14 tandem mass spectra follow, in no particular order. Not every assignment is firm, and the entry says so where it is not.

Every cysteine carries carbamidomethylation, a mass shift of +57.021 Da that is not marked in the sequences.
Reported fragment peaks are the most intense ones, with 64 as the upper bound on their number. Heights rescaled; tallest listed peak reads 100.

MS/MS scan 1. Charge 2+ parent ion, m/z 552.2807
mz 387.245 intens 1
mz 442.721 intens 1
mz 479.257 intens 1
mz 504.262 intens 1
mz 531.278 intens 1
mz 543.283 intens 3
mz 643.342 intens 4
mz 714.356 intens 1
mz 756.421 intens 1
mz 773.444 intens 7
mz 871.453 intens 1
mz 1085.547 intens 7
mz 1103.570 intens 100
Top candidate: AGSDLRNQSR (85%); or another sequence or form (15%)
Modified residues: none
Mass error: -1.0 ppm
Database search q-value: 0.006
Fragment annotation: 504.262 y4; 543.283 precursor-H2O++; 714.356 b7; 756.421 y6-NH3; 773.444 y6; 871.453 y7-NH3

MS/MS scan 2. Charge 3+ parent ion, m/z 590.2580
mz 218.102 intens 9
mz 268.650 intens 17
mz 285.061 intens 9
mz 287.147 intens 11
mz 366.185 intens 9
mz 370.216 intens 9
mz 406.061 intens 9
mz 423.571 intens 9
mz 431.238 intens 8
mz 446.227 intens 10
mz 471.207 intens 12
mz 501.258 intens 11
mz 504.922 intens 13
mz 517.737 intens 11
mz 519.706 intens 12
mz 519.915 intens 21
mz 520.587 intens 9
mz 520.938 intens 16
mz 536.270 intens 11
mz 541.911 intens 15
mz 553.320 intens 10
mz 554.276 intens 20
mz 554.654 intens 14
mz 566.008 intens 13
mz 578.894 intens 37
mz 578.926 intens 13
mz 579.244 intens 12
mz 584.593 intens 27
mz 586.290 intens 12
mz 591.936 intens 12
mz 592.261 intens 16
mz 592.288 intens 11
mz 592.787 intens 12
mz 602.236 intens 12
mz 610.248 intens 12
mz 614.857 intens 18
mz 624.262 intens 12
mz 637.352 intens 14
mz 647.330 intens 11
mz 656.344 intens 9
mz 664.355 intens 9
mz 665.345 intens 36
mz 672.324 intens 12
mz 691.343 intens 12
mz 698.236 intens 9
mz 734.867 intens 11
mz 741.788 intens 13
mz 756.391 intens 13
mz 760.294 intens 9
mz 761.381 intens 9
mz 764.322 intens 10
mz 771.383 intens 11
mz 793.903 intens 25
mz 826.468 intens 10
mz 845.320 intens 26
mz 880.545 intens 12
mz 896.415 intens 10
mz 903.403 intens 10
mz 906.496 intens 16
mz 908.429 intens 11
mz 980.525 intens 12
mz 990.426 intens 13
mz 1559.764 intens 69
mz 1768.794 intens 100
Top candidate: no peptide assigned

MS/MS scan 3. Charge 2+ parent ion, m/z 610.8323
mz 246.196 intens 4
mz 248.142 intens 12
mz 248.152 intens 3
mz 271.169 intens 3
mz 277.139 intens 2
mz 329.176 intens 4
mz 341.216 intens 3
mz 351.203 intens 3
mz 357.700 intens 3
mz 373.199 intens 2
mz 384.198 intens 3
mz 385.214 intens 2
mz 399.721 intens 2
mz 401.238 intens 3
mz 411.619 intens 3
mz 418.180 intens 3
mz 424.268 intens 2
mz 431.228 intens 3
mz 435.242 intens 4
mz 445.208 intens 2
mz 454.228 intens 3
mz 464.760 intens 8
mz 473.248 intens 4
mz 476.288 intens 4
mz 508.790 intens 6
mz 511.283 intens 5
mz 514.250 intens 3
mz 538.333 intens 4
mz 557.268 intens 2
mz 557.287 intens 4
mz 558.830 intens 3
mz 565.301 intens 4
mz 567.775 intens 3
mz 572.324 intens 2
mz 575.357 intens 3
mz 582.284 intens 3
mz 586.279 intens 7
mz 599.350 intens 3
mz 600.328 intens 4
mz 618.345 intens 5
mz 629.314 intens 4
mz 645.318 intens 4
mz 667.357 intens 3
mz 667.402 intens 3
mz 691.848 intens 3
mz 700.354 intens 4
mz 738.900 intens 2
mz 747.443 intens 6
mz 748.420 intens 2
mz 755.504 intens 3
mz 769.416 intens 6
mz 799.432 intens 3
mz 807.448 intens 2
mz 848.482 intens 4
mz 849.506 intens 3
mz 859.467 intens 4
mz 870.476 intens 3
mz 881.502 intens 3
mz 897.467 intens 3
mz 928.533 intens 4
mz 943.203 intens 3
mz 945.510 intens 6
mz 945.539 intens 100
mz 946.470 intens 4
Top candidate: not identified

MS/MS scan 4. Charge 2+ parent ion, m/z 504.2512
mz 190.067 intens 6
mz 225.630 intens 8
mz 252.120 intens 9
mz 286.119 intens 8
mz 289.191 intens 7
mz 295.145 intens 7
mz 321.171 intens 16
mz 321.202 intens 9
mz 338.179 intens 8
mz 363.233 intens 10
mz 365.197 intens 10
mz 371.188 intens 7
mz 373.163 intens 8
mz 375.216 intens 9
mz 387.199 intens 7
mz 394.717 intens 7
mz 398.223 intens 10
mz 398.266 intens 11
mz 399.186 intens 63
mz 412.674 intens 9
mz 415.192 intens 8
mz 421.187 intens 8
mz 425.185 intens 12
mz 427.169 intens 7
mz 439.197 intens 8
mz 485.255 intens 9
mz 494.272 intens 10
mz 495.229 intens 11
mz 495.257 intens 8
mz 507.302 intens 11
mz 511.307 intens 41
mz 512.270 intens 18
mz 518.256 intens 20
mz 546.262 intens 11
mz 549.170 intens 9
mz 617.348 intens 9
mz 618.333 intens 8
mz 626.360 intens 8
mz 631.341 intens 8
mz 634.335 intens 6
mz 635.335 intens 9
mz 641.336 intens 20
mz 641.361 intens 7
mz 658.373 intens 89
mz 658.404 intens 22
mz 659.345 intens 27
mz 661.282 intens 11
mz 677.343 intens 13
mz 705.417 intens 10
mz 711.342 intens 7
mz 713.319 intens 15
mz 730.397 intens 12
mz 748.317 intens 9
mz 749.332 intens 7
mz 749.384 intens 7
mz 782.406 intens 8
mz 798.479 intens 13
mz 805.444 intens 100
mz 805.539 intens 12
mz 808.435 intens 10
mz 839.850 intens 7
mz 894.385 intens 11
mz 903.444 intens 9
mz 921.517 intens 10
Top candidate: SDFFNHLK (60%); or another sequence or form (40%)
Fragment annotation: 321.171 y5-NH3++; 494.272 y4-NH3; 511.307 y4; 641.336 y5-NH3; 658.373 y5; 748.317 b6; 805.444 y6; 903.444 y7-NH3

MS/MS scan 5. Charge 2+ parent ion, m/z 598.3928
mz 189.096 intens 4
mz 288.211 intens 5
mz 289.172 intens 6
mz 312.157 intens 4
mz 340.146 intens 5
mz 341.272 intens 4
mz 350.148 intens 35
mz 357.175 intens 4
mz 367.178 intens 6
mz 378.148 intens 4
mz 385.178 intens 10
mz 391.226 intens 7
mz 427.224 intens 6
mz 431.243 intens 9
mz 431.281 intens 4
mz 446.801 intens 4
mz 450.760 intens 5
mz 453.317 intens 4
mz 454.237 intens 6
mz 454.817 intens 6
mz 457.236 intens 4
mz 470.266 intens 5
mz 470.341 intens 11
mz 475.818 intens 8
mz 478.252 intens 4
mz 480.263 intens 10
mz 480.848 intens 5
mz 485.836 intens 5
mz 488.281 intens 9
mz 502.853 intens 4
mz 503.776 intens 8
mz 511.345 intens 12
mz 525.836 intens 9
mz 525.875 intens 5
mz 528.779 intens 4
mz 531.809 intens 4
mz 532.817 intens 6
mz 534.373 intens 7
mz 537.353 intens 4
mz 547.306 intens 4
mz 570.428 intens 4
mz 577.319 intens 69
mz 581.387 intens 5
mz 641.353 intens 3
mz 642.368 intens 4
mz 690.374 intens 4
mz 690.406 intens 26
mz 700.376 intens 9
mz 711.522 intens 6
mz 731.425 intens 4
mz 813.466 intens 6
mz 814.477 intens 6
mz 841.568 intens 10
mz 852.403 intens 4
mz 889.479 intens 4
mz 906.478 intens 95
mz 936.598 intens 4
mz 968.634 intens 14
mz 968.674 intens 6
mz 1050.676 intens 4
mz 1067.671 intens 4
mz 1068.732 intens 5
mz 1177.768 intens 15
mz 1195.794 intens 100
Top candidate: unidentified

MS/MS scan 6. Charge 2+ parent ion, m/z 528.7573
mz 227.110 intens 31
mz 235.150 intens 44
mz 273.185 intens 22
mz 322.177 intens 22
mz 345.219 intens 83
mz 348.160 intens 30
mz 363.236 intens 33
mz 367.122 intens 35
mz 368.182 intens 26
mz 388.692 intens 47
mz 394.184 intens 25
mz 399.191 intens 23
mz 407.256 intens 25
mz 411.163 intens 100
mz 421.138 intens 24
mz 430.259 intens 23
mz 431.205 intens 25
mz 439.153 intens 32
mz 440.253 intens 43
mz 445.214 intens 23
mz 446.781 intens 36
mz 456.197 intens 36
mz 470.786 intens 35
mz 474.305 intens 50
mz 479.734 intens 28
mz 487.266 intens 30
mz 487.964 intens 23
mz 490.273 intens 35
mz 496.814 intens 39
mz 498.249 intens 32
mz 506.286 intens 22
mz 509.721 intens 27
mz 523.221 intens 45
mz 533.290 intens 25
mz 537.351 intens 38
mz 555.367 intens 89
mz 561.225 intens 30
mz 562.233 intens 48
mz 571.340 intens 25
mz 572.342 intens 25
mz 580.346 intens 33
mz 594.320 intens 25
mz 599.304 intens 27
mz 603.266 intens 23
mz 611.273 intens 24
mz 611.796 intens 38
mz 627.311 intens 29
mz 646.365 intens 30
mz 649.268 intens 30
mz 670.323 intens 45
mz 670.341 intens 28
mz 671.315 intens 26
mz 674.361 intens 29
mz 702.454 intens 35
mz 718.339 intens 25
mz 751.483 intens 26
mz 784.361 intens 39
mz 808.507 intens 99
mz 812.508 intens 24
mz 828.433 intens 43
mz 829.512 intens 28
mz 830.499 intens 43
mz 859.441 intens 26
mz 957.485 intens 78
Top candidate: no confident match

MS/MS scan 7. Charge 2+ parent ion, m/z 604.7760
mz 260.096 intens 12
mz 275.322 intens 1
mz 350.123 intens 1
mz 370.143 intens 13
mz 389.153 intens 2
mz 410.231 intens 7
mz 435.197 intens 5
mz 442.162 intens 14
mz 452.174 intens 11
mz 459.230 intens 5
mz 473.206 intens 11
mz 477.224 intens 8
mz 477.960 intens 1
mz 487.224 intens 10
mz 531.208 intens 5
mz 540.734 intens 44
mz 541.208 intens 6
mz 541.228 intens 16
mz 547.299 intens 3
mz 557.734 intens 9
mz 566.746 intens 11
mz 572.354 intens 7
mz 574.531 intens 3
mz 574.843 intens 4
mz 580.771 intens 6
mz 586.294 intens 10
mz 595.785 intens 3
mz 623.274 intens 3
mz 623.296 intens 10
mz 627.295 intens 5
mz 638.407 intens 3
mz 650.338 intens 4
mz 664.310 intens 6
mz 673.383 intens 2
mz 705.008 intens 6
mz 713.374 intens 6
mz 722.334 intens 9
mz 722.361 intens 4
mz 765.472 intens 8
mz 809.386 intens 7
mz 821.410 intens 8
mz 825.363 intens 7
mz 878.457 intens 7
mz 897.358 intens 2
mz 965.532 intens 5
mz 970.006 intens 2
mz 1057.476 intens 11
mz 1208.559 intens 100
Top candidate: (-17.03)-QEVFVDMMAR (25%); or another sequence or form (75%)
Fragment annotation: 435.197 y7++; 459.230 a4; 487.224 b4; 586.294 b5; 595.785 precursor-H2O++; 623.274 y5; 722.334 y6; 1208.559 precursor

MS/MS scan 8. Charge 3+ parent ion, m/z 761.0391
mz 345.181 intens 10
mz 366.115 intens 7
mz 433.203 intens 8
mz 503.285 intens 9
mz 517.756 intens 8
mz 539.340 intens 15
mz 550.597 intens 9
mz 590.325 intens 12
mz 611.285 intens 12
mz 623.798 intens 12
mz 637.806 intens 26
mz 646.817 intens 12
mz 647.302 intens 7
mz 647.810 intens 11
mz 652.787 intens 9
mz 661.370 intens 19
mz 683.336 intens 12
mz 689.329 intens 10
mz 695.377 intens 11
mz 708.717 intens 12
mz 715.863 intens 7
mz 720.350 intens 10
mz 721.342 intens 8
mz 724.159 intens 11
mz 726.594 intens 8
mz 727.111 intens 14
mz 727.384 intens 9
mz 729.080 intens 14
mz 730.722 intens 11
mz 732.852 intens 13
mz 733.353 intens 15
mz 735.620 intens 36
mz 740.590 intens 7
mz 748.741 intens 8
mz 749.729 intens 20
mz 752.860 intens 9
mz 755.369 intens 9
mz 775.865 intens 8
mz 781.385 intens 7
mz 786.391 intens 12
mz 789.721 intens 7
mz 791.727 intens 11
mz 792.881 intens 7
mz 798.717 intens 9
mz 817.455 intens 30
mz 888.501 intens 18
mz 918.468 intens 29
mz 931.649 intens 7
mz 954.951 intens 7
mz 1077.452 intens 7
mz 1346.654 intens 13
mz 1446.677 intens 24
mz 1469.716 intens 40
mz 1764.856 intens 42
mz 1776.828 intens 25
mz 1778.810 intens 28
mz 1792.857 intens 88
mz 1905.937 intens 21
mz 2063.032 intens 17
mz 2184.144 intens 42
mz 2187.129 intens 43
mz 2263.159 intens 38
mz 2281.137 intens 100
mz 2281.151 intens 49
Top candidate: AFDEKHGFTSTATAGVASLDQK (60%); or another sequence or form (40%)
Fragment annotation: 503.285 y4; 590.325 y5; 611.285 b11++; 637.806 b12-H2O++; 646.817 b12++; 661.370 y6; 732.852 b14++; 733.353 b14++ iso1; 752.860 b15-NH3++; 755.369 precursor-NH3+++; 817.455 y8; 888.501 y9; 1446.677 b14-H2O; 2063.032 y20; 2281.137 precursor

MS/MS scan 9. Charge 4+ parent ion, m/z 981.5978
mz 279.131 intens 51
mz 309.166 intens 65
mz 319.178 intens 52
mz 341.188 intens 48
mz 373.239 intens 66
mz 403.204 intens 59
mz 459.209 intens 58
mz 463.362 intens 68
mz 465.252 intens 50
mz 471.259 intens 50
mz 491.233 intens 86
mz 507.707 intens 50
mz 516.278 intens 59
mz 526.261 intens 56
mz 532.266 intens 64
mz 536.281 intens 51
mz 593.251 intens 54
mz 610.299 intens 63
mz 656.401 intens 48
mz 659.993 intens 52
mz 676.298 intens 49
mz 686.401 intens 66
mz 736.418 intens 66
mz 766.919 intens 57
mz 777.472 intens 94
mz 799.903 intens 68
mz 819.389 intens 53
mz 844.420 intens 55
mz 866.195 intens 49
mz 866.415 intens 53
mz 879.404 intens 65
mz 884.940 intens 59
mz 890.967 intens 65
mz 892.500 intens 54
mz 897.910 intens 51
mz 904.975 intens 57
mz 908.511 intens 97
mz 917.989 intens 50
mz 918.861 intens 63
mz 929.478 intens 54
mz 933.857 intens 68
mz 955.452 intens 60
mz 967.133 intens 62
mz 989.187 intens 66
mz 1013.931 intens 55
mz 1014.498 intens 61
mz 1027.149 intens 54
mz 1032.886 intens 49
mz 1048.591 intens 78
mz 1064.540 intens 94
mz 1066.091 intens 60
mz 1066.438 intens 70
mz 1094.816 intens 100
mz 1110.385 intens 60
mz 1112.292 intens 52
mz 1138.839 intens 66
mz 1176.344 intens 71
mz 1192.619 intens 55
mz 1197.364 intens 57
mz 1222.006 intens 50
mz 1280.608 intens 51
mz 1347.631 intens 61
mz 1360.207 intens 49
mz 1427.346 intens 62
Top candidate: no reliable match

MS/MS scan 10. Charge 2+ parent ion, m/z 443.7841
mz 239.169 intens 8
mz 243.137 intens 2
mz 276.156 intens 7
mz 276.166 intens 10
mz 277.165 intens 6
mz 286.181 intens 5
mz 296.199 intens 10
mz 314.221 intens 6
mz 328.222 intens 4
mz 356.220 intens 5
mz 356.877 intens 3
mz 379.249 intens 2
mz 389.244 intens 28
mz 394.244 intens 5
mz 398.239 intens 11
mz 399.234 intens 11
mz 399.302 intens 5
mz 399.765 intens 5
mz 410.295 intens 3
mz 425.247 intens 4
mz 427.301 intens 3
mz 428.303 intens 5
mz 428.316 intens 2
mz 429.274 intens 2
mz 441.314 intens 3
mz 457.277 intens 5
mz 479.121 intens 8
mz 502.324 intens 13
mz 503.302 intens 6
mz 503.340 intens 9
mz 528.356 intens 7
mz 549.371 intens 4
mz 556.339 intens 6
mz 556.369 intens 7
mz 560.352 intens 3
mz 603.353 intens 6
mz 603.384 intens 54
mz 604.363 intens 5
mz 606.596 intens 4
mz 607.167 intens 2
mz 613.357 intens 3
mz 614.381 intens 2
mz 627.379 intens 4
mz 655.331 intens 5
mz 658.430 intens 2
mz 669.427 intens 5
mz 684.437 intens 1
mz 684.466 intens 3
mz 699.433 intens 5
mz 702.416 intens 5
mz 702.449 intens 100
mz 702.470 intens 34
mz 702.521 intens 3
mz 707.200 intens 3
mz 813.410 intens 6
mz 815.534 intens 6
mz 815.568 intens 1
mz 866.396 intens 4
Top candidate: ALVTLIEK (85%); or another sequence or form (15%)
Modified residues: none
Mass error: +0.1 ppm
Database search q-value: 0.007
Fragment annotation: 276.156 y2; 356.220 LIE internal; 389.244 y3; 502.324 y4; 603.384 y5; 684.437 y6-H2O; 702.449 y6; 815.534 y7

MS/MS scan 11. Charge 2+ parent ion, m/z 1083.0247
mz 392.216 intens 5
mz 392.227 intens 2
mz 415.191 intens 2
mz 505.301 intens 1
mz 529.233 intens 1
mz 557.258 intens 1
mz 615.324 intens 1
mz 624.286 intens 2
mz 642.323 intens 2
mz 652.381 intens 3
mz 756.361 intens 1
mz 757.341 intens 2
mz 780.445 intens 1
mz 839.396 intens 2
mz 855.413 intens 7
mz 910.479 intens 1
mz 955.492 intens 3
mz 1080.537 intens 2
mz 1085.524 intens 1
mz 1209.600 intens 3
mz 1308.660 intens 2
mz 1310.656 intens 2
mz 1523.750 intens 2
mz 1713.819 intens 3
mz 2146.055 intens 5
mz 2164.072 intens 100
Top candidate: unassigned

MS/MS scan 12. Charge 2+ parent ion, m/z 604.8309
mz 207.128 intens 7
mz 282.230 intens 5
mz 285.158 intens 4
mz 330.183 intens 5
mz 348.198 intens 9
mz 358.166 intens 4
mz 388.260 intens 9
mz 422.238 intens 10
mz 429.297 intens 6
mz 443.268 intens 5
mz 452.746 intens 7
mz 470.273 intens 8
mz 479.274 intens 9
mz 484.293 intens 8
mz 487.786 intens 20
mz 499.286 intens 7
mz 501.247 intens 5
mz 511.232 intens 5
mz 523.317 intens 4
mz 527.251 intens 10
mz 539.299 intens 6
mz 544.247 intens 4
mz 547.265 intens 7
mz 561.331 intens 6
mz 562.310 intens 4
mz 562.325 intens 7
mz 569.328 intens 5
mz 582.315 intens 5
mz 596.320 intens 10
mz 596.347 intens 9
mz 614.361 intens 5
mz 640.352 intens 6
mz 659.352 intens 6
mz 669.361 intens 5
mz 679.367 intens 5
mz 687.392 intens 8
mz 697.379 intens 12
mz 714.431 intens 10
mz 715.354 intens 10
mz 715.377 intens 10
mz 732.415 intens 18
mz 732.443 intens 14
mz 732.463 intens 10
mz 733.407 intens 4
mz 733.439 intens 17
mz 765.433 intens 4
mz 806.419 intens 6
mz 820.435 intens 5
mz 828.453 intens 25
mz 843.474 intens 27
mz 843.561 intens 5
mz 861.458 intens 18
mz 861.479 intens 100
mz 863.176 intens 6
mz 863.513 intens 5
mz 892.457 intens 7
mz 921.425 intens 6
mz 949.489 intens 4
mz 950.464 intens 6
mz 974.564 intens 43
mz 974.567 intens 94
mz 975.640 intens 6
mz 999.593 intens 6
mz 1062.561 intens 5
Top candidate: SFIEESKAGIK (95%)
Modified residues: none
Mass error: +2.0 ppm
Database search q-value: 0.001
Fragment annotation: 330.183 b3-H2O; 348.198 b3; 388.260 y4; 422.238 y8-H2O++; 479.274 y9-NH3++; 487.786 y9++; 561.331 y10++; 596.320 precursor-NH3++; 714.431 y7-H2O; 732.443 y7; 843.474 y8-H2O; 861.479 y8; 892.457 b8; 949.489 b9; 974.564 y9; 1062.561 b10

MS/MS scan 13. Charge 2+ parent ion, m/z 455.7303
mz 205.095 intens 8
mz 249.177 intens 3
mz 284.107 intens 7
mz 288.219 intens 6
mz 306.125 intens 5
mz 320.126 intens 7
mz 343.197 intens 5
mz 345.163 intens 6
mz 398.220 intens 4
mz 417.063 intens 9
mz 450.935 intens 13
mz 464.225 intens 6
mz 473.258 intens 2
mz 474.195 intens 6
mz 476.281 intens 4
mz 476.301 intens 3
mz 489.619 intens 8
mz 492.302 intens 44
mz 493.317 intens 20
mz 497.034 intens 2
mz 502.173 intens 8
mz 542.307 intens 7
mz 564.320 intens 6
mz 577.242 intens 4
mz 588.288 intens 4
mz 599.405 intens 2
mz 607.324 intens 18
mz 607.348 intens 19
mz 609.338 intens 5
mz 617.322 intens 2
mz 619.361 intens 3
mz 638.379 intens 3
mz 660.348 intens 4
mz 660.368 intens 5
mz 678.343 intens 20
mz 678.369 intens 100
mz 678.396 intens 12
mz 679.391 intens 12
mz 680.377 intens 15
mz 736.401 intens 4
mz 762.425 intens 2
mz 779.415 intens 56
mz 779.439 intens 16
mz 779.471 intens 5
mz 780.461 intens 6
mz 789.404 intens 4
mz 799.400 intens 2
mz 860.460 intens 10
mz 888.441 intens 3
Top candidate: unknown

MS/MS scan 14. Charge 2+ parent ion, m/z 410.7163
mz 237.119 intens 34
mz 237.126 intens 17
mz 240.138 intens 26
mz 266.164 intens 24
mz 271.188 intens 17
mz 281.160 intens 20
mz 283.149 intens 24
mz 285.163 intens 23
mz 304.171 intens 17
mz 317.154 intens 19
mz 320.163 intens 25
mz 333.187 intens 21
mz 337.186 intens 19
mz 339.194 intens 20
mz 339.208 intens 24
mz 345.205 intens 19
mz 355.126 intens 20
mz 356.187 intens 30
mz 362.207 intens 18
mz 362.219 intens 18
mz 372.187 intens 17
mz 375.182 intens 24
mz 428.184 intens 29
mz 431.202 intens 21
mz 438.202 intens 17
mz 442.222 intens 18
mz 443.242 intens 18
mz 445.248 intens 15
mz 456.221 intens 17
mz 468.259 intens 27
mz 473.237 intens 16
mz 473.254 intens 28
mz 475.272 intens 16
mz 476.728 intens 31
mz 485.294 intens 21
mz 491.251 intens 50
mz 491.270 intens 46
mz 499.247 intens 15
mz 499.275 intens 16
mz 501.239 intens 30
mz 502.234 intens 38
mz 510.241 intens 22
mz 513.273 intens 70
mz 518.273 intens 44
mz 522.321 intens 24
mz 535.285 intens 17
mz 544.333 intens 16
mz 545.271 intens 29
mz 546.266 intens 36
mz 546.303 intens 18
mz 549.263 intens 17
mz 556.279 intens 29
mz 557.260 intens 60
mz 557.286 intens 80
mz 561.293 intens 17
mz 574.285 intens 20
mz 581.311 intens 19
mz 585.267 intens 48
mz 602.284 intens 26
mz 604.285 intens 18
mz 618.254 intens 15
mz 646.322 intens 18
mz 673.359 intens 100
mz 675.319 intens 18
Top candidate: none found

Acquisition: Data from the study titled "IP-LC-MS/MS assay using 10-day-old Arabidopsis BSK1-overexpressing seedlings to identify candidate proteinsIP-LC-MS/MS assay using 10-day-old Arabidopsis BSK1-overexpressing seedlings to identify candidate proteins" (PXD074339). This sample is of Arabidopsis thaliana origin. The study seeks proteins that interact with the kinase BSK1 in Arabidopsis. Experimental condition: material: seedlings; time: 10 days; extract: anti-GFP immunoprecipitation. Protein cleavage by trypsin. MS2 spectra: CID, acquired on timsTOF Pro.